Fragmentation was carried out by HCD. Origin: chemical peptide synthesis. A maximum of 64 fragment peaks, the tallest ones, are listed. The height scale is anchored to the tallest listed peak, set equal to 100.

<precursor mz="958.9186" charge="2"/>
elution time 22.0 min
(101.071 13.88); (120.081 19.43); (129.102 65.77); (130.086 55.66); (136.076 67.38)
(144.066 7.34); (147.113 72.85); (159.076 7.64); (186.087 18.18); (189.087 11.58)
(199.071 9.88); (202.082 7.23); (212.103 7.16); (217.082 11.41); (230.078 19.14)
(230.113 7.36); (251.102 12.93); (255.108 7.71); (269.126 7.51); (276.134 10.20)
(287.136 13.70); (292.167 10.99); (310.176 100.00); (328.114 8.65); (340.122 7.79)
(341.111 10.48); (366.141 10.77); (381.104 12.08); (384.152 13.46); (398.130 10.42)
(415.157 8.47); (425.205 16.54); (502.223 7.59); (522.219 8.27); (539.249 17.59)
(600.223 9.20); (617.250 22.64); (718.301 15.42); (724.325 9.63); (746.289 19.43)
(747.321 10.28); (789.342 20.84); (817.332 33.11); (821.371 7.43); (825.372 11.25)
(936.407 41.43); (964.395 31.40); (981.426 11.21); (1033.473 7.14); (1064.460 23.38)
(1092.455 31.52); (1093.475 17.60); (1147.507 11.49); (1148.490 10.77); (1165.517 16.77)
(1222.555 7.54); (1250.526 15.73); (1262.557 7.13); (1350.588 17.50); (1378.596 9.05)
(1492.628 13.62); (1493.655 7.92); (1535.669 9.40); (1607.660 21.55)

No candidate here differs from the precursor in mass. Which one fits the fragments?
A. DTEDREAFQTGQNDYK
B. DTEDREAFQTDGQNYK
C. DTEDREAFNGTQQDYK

Option A, DTEDREAFQTGQNDYK. Matches (b and y ions) = 16 for A, 12 for B and 10 for C.

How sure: secure, 99%
Annotation: [(101.071, "imm Q"), (120.081, "imm F"), (129.102, "y1-H2O"), (130.086, "y1-NH3"), (136.076, "imm Y"), (147.113, "y1"), (159.076, "int. TG"), (186.087, "int. GQ"), (189.087, "a2"), (199.071, "b2-H2O"), (202.082, "int. ND-CO"), (212.103, "int. QT-H2O"), (217.082, "b2"), (230.078, "int. ND"), (230.113, "int. QT"), (269.126, "int. QTG-H2O"), (276.134, "int. FQ"), (287.136, "int. QTG"), (292.167, "y2-H2O"), (310.176, "y2"), (328.114, "b3-H2O"), (415.157, "int. GQND"), (425.205, "y3"), (502.223, "int. TEDR"), (522.219, "y4-NH3"), (539.249, "y4"), (600.223, "b5-NH3"), (617.250, "b5"), (718.301, "a6"), (724.325, "y6"), (746.289, "b6"), (789.342, "a7"), (817.332, "b7"), (825.372, "y7"), (936.407, "y8-NH3"), (964.395, "b8"), (1064.460, "a9"), (1092.455, "b9"), (1250.526, "b11"), (1350.588, "a12"), (1378.596, "b12"), (1492.628, "b13"), (1607.660, "b14")]